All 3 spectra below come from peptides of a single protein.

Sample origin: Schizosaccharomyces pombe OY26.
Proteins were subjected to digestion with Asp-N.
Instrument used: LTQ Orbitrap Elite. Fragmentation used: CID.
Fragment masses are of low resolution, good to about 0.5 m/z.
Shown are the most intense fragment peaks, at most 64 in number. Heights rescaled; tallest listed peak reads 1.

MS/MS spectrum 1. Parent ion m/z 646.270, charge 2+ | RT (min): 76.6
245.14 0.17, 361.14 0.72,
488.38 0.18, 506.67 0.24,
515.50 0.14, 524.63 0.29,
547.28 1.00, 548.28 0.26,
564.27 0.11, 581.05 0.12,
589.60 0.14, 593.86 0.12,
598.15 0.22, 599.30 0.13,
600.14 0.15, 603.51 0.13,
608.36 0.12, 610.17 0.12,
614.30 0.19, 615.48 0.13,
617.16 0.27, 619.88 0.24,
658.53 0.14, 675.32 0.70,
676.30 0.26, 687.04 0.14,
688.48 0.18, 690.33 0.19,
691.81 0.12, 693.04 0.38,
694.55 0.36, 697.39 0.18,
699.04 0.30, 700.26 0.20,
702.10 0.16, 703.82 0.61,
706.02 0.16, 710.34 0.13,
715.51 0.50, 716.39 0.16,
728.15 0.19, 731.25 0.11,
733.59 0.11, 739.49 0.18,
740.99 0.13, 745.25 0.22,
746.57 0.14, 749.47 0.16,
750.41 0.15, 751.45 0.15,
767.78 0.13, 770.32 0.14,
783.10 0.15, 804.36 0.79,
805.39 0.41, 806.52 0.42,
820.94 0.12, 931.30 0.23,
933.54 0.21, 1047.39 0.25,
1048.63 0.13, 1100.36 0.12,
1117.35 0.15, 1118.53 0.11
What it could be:
#1 DENEEQWWR (0.99)
Annotated peaks: 245.14 -> b2, 361.14 -> y2, 547.28 -> y3, 548.28 -> y3 13C, 600.14 -> b5-NH3, 617.16 -> b5, 675.32 -> y4, 676.30 -> y4 13C, 745.25 -> b6, 804.36 -> y5, 805.39 -> y5 13C, 931.30 -> b7, 933.54 -> y6, 1047.39 -> y7, 1100.36 -> b8-NH3, 1117.35 -> b8, 1118.53 -> b8 13C

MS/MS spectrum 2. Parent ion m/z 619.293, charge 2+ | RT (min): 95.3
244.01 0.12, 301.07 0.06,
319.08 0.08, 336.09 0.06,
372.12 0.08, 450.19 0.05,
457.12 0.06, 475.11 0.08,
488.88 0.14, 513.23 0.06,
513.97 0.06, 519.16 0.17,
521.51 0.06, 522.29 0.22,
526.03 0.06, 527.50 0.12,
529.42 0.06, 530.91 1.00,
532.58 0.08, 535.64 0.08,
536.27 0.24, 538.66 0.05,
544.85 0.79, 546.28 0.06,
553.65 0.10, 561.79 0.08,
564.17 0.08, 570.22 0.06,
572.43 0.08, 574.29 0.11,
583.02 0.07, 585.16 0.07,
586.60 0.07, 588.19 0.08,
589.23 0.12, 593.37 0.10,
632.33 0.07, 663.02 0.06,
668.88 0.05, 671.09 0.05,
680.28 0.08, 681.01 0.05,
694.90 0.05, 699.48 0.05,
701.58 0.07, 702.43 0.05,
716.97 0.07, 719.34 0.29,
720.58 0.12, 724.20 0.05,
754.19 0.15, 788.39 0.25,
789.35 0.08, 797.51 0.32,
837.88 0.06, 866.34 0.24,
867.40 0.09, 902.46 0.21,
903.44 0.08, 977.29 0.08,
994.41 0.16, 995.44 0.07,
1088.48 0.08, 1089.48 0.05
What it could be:
#1 DQQFLRNWM (0.99)
Annotated peaks: 244.01 -> b2, 319.08 -> y2-NH3, 336.09 -> y2, 372.12 -> b3, 450.19 -> y3, 519.16 -> b4, 544.85 -> b8^2, 561.79 -> y8^2, 588.19 -> y4-H2O, 589.23 -> y4-NH3, 632.33 -> b5, 719.34 -> y5, 788.39 -> b6, 789.35 -> b6 13C, 866.34 -> y6, 867.40 -> y6 13C, 902.46 -> b7, 903.44 -> b7 13C, 994.41 -> y7, 995.44 -> y7 13C, 1088.48 -> b8, 1089.48 -> b8 13C

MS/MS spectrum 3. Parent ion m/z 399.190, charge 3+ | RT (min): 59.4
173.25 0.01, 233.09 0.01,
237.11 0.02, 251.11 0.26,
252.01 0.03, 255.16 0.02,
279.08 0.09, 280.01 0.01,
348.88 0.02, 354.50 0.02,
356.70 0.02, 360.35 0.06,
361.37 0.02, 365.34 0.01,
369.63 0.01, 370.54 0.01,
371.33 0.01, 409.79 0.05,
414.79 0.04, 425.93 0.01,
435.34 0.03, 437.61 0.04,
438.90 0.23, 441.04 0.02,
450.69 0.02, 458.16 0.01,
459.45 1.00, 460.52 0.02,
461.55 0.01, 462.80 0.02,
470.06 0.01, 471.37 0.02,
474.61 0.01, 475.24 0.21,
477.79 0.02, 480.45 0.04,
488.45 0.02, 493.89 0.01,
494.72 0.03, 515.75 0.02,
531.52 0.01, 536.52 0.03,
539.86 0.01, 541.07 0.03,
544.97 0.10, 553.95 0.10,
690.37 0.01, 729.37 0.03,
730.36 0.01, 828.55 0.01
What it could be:
#1 DYVKMNHAFA (0.99)
Annotated peaks: 251.11 -> a2, 279.08 -> b2, 409.79 -> y7^2, 459.45 -> y8^2, 480.45 -> b8^2, 541.07 -> y9^2, 544.97 -> b9-H2O^2, 553.95 -> b9^2

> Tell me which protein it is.
Trehalose-phosphatase (tpp1, P78875).

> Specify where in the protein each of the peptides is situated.
DENEEQWWR (183-191), DYVKMNHAFA (192-201), DQQFLRNWM (613-621).

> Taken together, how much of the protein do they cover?
Residue count: 28 covered of 817 total (3%).